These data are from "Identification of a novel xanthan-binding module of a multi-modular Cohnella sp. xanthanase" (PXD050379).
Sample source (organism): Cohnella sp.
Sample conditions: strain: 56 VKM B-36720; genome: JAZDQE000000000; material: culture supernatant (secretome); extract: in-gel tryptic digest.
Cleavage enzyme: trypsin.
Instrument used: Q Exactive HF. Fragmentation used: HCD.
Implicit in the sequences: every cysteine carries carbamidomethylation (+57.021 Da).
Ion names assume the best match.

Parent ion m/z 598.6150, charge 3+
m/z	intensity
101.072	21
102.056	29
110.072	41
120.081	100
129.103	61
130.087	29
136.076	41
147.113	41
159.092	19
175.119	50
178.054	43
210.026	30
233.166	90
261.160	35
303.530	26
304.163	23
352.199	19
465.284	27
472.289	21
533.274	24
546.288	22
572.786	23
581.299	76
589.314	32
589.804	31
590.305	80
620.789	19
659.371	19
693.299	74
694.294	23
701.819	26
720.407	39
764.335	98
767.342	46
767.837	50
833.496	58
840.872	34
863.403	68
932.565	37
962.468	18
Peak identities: {"147.113": "y(1)", "701.819": "y(10) 2+", "767.342": "y(11) 2+", "840.872": "y(12) 2+", "261.160": "b(2)", "129.103": "y(1)-H2O", "130.087": "y(1)-NH3", "693.299": "y(10)-NH3 2+", "233.166": "a(2)", "101.072": "Imm-Q", "102.056": "Imm-E", "110.072": "Imm-H", "120.081": "Imm-F", "136.076": "Imm-Y", "159.092": "Imm-W", "767.837": "y(11) 2+ isotope"}
Possible identities:
* LFMYHNHNFEWQK	fairly high
Mods: none
Molecular formula: C85H112N22O20S
Cleavages seen: 4 of 12
Protein match: Sugar phosphate isomerase/epimerase (KB449_09750, A0ABT6TEY1)
Location: 123-135
Another precursor seems to contribute: LTHLPTGIVVACQTER, 3+, precursor 598.99. Ions: y(1) 175.119, y(2) 304.163, b(3) 352.199, b(4) 465.284, b(7) 720.407, y(6) 764.335, y(7) 863.403, y(8) 962.468